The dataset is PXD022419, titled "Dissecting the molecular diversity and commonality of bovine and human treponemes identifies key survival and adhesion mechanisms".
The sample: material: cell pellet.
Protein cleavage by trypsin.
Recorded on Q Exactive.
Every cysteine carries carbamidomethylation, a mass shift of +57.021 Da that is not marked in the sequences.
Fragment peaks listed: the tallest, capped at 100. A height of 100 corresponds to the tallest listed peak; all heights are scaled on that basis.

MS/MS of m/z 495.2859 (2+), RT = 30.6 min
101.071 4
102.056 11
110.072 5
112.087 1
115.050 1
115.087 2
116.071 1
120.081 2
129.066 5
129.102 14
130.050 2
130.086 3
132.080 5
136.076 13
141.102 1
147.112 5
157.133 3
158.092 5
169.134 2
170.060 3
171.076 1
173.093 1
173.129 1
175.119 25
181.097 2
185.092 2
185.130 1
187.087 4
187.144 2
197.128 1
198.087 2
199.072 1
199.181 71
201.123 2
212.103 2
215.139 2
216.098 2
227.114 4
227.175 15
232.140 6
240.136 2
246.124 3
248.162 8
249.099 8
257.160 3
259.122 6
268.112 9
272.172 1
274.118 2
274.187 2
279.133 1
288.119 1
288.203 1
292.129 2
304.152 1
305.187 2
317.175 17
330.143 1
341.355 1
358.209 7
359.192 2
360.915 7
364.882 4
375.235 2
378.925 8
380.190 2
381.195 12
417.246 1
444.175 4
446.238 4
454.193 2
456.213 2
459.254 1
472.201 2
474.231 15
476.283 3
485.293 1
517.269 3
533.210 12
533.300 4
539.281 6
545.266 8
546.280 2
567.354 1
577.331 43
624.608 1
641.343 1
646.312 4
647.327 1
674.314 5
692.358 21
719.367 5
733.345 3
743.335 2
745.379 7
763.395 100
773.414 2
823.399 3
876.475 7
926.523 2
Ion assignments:
175.119	y1
274.187	y2
375.235	y3
476.283	y4
577.331	y5
692.358	y6
763.395	y7
876.475	y8
227.175	b2
158.092	y1-17
257.160	y2-17
358.209	y3-17
459.254	y4-17
745.379	y7-18
199.181	a2
157.133	int IA-28
173.129	int TV-28
185.130	int IA
201.123	int TV
288.119	int ADT
304.152	int TTT
112.087	R-17 immonium
Suggested sequence: LIADTTTVR
Reliability: 99%
PTMs: none | Chemical formula: C42H76N12O15 | Calculated monoisotopic mass: 988.5553 Da | Precursor error: +2.0 ppm | Bonds covered: 8 of 8 | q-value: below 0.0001 | Precursor neutral mass: 988.557 Da | Order not fixed by the main ion series: none